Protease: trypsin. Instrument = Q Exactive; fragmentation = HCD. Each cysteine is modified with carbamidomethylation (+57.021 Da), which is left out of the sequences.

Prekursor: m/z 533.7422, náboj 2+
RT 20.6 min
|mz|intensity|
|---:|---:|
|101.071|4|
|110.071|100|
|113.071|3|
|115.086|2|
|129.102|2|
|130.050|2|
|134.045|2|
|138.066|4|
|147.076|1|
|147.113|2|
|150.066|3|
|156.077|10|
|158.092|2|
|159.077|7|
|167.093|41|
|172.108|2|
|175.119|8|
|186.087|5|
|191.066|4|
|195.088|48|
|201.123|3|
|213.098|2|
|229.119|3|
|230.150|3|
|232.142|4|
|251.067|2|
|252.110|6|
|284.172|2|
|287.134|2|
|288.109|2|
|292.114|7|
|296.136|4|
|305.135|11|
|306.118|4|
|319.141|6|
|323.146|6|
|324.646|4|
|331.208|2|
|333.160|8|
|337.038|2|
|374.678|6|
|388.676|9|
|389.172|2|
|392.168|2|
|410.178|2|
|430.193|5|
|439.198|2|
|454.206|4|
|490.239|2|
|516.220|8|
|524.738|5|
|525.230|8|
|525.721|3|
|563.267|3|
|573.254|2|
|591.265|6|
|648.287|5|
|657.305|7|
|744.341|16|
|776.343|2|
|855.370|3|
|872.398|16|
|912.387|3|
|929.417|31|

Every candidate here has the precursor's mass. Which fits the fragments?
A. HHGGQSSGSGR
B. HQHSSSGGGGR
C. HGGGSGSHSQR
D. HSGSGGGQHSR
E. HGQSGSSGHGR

E
Matched b and y fragment ions: 4 for A, 4 for B, 5 for C, 2 for D and 9 for E.

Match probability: 0.99
Peak identities: 110.071 is imm(H), 195.088 is b2+, 167.093 is a2+, 929.417 is y10+, 744.341 is y8+, 872.398 is y9+, 305.135 is b3-H2O+, 175.119 is y1+, 525.230 is parent-NH3++, 657.305 is y7+, 252.110 is int. GHG, 323.146 is b3+, 186.087 is int. GQ, 524.738 is parent-H2O++, 101.071 is imm(Q), 306.118 is b3-NH3+, 232.142 is y2+, 855.370 is y9-NH3+, 912.387 is y10-NH3+, 410.178 is b4+, 158.092 is y1-NH3+, 392.168 is b4-H2O+